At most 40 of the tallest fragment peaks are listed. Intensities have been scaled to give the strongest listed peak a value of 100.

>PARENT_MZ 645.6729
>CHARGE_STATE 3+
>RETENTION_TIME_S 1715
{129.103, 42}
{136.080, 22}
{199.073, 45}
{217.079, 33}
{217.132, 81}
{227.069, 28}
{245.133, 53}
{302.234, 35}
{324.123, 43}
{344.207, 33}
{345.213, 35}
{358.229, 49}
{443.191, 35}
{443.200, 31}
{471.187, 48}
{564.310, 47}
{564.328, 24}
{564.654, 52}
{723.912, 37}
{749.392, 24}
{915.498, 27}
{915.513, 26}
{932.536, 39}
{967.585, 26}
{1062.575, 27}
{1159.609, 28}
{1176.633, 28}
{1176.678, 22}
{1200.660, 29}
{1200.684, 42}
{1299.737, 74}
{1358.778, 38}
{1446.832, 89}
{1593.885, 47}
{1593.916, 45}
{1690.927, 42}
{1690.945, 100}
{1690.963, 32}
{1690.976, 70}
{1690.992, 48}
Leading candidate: EDPFFVVRGEVQKAVNT (0.90)
Intensity explained: 28%; Protein: Syntaxin-10 (STX10, O60499); Location: 4-20; Neutral mass: 1933.997 Da; Stretches of unproven order: E1-D2, V7-T17
Assignments: 217.079 a2+; 227.069 b2-H2O+; 324.123 b3-H2O+; 471.187 b4-H2O+; 723.912 y13++; 1200.660 y11+; 1299.737 y12+; 1446.832 y13+; 1593.885 y14+; 1690.927 y15+

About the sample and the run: The sample material stems from Homo sapiens. HLA-DQ affinity purification with SPVL3 antibody from cell pellets, acid elution, offline C18 RP-HPLC fractionation at pH 2 (2-min fractions), with iRT peptides added; nanoLC C18 gradient, TripleTOF 5600, positive mode IDA with CID. Conditions of this sample: run type: fraction series; strain: IHW09090; material: HLA-homozygous B lymphoblastoid cells; medium: RPMI with 15% fetal bovine serum and sodium pyruvate; extract: HLA-DQ-bound peptides (SPVL3 antibody affinity eluate); fraction: RP-HPLC fraction 24. Note that the peptides were measured with no protease digestion. Acquisition was done on TripleTOF 5600.